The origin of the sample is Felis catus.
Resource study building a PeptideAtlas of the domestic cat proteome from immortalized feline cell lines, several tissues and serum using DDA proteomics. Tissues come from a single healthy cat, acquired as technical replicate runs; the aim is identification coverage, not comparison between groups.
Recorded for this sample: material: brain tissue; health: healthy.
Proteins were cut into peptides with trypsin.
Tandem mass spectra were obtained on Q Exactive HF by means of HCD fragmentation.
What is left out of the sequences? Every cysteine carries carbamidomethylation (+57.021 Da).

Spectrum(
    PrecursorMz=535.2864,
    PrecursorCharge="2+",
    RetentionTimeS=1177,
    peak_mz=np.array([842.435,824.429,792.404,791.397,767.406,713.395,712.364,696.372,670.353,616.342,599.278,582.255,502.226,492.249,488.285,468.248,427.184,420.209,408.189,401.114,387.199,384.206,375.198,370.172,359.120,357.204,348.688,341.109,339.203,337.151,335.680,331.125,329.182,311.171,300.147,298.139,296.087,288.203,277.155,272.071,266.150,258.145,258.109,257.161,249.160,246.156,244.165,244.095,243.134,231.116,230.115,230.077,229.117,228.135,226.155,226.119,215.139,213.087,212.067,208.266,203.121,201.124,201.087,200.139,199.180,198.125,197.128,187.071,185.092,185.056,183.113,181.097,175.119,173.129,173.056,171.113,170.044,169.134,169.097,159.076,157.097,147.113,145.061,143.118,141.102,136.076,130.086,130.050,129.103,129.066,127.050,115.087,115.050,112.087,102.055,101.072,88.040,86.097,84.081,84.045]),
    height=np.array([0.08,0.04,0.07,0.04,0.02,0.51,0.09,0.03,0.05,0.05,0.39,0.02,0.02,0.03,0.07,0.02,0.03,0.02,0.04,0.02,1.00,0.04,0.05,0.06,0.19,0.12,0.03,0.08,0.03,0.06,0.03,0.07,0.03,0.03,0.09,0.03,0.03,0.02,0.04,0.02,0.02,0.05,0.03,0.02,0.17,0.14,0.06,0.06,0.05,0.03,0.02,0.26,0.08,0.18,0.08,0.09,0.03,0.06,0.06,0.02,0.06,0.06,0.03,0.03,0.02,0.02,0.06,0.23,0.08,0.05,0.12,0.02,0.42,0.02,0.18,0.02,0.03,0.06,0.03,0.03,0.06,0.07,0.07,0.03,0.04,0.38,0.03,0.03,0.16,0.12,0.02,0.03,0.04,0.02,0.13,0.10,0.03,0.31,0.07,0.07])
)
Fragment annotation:
- y1, 175.119
- y2, 246.156
- y3, 375.198
- y4, 488.285
- y5, 616.342
- y6, 713.395
- y6++, 357.204
- y7, 842.435
- b2, 129.066
- b3, 228.135
- y6-NH3, 696.372
- y6-NH3++, 348.688
- a2, 101.072
- a3, 200.139
- int. PQL, 339.203
- int. EPQL, 468.248
- imm. E-H2O, 84.045
- imm. L/I, 86.097
- imm. E, 102.055
- imm. R-NH3, 112.087
Proposed peptide: GAVEPQLEAR
P(correct): 99%
Chemical formula: C45H76N14O16
Calculated monoisotopic mass: 1068.5564 Da
Precursor mass error: +1.8 ppm
Backbone bonds with an ion: 8 of 9
Taxon: Felis catus
Residues the ladder does not order: G1-A2
Likely interfering peptide: DGGELPDPDR/2 at m/z 535.74, with b2 173.056, b3 230.077, b4 359.120, y3 387.199, y4 502.226, y5 599.278, y6 712.364